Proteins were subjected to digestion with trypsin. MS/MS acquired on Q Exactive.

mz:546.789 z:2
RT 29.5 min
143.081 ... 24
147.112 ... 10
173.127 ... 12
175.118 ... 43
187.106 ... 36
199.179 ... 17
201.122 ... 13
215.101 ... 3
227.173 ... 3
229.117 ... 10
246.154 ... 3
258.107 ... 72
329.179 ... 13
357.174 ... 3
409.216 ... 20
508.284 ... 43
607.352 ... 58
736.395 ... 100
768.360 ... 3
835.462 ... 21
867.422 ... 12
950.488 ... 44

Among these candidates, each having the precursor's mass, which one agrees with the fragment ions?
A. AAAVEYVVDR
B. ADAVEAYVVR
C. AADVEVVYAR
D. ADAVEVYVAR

Candidate C: AADVEVVYAR. For the b and y ions, the match counts are 3 for A, 6 for B, 11 for C and 8 for D.

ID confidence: secure, 99%
Annotated peaks:
143.081  b2
175.118  y1
187.106  int DV-CO
201.122  int VE-CO
215.101  int DV
229.117  int VE
246.154  y2
258.107  b3
329.179  a4
357.174  b4
409.216  y3
508.284  y4
607.352  y5
736.395  y6
835.462  y7
950.488  y8